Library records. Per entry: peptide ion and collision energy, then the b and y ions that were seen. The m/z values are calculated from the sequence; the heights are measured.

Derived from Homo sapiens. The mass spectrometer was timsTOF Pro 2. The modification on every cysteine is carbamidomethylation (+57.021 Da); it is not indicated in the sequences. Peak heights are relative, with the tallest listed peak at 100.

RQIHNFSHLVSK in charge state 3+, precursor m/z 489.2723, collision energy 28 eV
234.145	84	y2+
285.167	63	b2+
325.180	97	b5++
333.213	54	y3+
398.251	53	b3+
409.232	100	y7++
442.230	74	b7++
510.760	72	b8++
535.310	63	b4+
567.302	81	b9++
616.836	66	b10++
649.353	6	b5+
655.354	93	y11++
670.388	50	y6+
817.457	32	y7+
883.453	25	b7+
931.500	44	y8+
1020.512	61	b8+

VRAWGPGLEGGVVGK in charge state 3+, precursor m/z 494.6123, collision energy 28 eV
204.134	25	y2+
256.177	31	b2+
303.203	34	y3+
402.271	30	y4+
408.235	32	y9++
456.761	6	y10++
459.293	24	y5+
483.761	39	b9++
485.272	20	y11++
513.293	36	b4+
516.314	100	y6+
570.315	57	b5+
578.311	38	y12++
590.317	22	b12++
645.357	98	y7+
667.367	29	b6+
668.362	20	b14++
724.389	95	b7+
758.441	18	y8+
815.462	37	y9+
837.473	34	b8+
912.515	17	y10+
966.516	40	b9+
969.536	16	y11+
1179.627	9	b12+

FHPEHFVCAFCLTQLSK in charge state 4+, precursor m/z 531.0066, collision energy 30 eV
234.145	47	y2+
285.135	41	b2+
347.229	48	y3+
398.182	22	b6++
447.716	75	b7++
475.287	100	y4+
511.230	41	b4+
527.732	97	b8++
563.250	70	b9++
576.335	81	y5+
636.785	33	b10++
648.289	37	b5+
689.419	53	y6+
773.342	29	b12++
795.357	54	b6+
849.450	58	y7+
894.426	19	b7+
996.518	4	y8+
1054.456	39	b8+
1125.493	62	b9+
1272.562	22	b10+

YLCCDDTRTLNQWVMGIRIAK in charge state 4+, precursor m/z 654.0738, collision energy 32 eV
277.155	30	b2+
329.224	50	y6++
394.744	41	y7++
437.185	23	b3+
444.278	59	y8++
487.335	55	y4+
537.318	7	y9++
593.237	32	b9++
597.216	39	b4+
600.419	33	y5+
601.347	38	y10++
649.779	31	b10++
657.441	100	y6+
658.369	15	y11++
706.800	45	b11++
712.243	24	b5+
770.830	34	b12++
788.481	87	y7+
827.270	25	b6+
863.869	27	b13++
887.549	36	y8+
894.009	45	y15++
913.403	39	b14++
928.318	27	b7+
951.523	36	y16++
1009.036	42	y17++
1073.629	34	y9+
1084.419	12	b8+
1089.051	28	y18++
1201.687	18	y10+
1315.730	4	y11+
1412.593	13	b11+
1685.963	3	y14+

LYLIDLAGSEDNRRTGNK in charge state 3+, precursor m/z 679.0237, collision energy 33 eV
261.156	42	y2+
277.155	62	b2+
390.239	46	b3+
419.225	42	y4+
423.239	46	y7++
503.323	31	b4+
617.300	44	y11++
618.350	53	b5+
652.819	37	y12++
709.361	99	y13++
731.427	14	y6+
731.434	39	b6+
766.874	100	y14++
823.416	100	y15++
879.958	88	y16++
961.490	51	y17++

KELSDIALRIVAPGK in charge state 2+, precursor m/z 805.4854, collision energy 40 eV
301.187	95	y3+
458.261	100	b4+
924.599	56	y9+
1238.747	72	b11+
1239.742	46	y12+
1309.784	61	b12+

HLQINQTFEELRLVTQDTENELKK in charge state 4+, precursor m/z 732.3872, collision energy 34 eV
251.150	5	b2+
303.672	10	b5++
367.701	53	b6++
379.209	38	b3+
388.292	12	y3+
418.225	40	b7++
431.237	43	y7++
488.751	55	y8++
491.759	62	b8++
492.293	53	b4+
517.334	37	y4+
603.304	45	y10++
606.336	51	b5+
631.377	34	y5+
652.838	86	y11++
677.344	34	b11++
734.394	40	b6+
755.394	16	b12++
760.420	63	y6+
787.431	61	y13++
811.936	58	b13++
835.442	53	b7+
843.973	29	y14++
861.468	37	y7+
861.470	45	b14++
908.494	8	y15++
911.994	36	b15++
973.015	49	y16++
976.495	73	y8+
982.510	23	b8+
1033.537	20	b17++
1046.550	100	y17++
1097.073	56	y18++
1104.553	43	y9+
1111.553	36	b9+
1161.103	44	y19++
1240.596	18	b10+
1270.125	51	b21++
1274.666	28	y21++

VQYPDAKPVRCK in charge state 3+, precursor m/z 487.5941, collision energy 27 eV
228.134	29	b2+
330.187	7	y5++
391.198	19	b3+
487.266	46	y8++
488.250	32	b4+
535.792	38	y9++
562.313	21	y4+
603.277	13	b5+
617.324	100	y10++
659.366	92	y5+
674.314	28	b6+
681.353	36	y11++
787.461	7	y6+
858.498	23	y7+
973.525	27	y8+
1070.578	22	y9+

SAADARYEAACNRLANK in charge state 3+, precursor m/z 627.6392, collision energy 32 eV
230.114	18	b3+
261.156	13	y2+
332.193	22	y3+
345.140	20	b4+
358.214	14	y6++
368.175	28	b7++
416.178	12	b5+
432.696	23	b8++
438.229	15	y7++
445.277	9	y4+
468.215	4	b9++
473.748	21	y8++
503.733	20	b10++
509.267	42	y9++
572.279	15	b6+
573.788	28	y10++
601.378	15	y5+
655.320	12	y11++
715.421	9	y6+
718.820	31	b13++
733.370	15	y12++
735.342	9	b7+
768.889	19	y13++
775.362	29	b14++
810.881	15	b15++
826.402	34	y14++
861.921	100	y15++
864.385	25	b8+
867.902	68	b16++
875.452	23	y7+
897.439	29	y16++
935.422	22	b9+
946.489	12	y8+
1006.459	7	b10+
1017.526	22	y9+
1146.568	21	y10+
1309.632	7	y11+

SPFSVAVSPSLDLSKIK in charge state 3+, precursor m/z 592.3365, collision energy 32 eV
260.197	99	y2+
588.408	68	y5+
589.298	60	b6+
629.374	32	y12++
688.366	100	b7+
703.435	95	y6+
722.424	43	y14++
775.398	63	b8+
816.519	35	y7+
872.451	53	b9+
903.551	57	y8+
1000.604	39	y9+
1087.636	44	y10+
1257.741	7	y12+

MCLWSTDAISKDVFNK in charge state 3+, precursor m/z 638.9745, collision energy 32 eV
261.156	30	y2+
292.078	78	b2+
405.162	19	b3+
511.287	100	y9++
622.320	38	y5+
647.302	63	b11++
662.841	68	y12++
750.414	28	y6+
755.880	45	y13++
837.446	28	y7+
892.438	57	y15++
950.531	40	y8+
1136.595	45	y10+
1324.674	52	y12+

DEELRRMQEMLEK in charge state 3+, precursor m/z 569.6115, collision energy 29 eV
245.077	58	b2+
374.119	61	b3+
520.280	81	y4+
594.277	83	b9++
667.358	83	y10++
731.879	49	y11++
777.381	100	y6+
780.861	71	b12++
796.400	12	y12++
1187.547	18	b9+

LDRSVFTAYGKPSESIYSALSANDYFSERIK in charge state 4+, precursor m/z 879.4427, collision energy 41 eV
529.269	62	y8++
545.341	39	y4+
571.320	77	b5+
586.291	32	y9++
632.373	32	y5+
665.325	15	y11++
668.356	86	b12++
718.388	49	b6+
819.436	36	b7+
819.910	52	b15++
876.452	100	b16++
882.434	75	y15++
890.473	42	b8+
942.504	46	y7+
957.983	48	b17++
1047.013	75	y18++
1053.536	80	b9+
1057.531	49	y8+
1090.529	54	y19++
1093.560	29	b20++
1110.558	54	b10+
1139.055	84	y20++
1171.574	25	y9+
1172.595	28	b22++
1229.616	47	b23++
1238.653	44	b11+
1242.611	45	y10+
1329.643	20	y11+
1368.661	37	b25++
1442.727	13	y12+

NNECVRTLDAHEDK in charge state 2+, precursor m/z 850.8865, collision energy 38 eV
528.241	70	y4+
599.278	73	y5+
773.336	57	b6+
987.468	100	b8+
1102.495	55	b9+
1310.591	55	b11+
1586.723	8	y13+